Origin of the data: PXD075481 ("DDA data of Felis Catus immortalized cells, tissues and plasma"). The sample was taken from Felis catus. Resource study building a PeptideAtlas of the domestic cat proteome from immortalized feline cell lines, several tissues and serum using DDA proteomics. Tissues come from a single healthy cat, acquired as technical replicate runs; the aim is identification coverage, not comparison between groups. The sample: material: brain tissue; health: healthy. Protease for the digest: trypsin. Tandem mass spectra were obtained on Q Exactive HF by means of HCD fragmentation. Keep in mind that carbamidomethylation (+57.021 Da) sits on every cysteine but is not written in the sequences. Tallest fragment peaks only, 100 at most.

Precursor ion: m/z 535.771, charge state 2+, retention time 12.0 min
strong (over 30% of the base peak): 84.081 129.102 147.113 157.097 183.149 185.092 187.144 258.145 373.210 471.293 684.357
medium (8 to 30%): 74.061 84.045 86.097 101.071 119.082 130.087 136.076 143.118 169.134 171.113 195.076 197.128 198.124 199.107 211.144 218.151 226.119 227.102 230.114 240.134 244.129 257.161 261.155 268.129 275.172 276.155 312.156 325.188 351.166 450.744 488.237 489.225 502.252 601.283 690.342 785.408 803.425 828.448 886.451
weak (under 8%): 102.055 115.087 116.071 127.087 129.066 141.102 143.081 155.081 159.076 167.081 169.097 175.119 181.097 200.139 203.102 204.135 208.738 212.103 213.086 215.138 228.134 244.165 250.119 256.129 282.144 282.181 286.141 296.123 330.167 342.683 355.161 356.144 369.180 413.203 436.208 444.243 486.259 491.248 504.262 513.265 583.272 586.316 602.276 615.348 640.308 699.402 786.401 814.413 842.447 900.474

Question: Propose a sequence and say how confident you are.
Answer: {"SPTTPVDPEK": 0.99}

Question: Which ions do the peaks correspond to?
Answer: 147.113 is y(1)+ | 276.155 is y(2)+ | 373.210 is y(3)+ | 488.237 is y(4)+ | 684.357 is y(6)+ | 342.683 is y(6)++ | 785.408 is y(7)+ | 886.451 is y(8)+ | 185.092 is b(2)+ | 286.141 is b(3)+ | 129.102 is y(1)-H2O+ | 130.087 is y(1)-NH3+ | 167.081 is b(2)-H2O+ | 268.129 is b(3)-H2O+ | 369.180 is b(4)-H2O+ | 157.097 is a(2)+ | 258.145 is a(3)+ | 312.156 is internal-PVD | 413.203 is internal-TPVD | 74.061 is imm T | 84.045 is imm E-H2O | 84.081 is imm K-NH3 | 102.055 is imm E

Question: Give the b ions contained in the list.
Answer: b2 and b3.

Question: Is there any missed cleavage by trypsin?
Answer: No, none.

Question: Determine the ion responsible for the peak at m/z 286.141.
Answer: m/z 286.141 is labelled b(3)+, which refers to the first 3 residues (SPT), charge 1+.